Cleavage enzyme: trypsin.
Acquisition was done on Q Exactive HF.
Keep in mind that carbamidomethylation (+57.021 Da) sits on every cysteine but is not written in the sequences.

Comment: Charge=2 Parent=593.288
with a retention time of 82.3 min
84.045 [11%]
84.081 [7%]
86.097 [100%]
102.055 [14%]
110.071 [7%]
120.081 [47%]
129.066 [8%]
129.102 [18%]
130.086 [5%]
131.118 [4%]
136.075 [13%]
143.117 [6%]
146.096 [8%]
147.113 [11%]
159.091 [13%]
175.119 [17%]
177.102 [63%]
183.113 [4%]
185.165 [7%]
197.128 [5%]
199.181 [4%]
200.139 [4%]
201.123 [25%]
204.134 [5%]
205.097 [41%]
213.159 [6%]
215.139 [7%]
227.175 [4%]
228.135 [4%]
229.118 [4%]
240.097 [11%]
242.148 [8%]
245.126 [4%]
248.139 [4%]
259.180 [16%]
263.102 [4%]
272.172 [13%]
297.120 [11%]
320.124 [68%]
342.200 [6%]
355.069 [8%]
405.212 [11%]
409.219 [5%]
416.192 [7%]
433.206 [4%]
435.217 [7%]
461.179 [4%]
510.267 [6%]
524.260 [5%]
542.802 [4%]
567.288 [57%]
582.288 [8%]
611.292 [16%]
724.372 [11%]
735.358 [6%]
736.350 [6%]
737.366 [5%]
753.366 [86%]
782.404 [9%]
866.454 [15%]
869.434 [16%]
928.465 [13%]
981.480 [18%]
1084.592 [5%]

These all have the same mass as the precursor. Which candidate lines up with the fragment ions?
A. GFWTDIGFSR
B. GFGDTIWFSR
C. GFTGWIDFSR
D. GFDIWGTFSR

Answer: D
Matches (b and y ions) = 4 for A, 5 for B, 4 for C and 10 for D.

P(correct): 99%
Ion assignments: imm. L/I (86.10) | imm. F (120.08) | imm. W (159.09) | y1 (175.12) | a2 (177.10) | int(DI-CO) (201.12) | b2 (205.10) | int(DI) (229.12) | y2-NH3 (245.13) | int(FD) (263.10) | b3 (320.12) | y3 (409.22) | b4 (433.21) | y4 (510.27) | y5 (567.29) | y6-H2O (735.36) | y6 (753.37) | y7 (866.45) | y8 (981.48)
Another precursor seems to contribute: GFLSSLFGGSSK (2+, m/z 593.81): y1 (147.11) | b4 (405.21) | y5 (435.22) | y6 (582.29) | y8 (782.40) | y9 (869.43)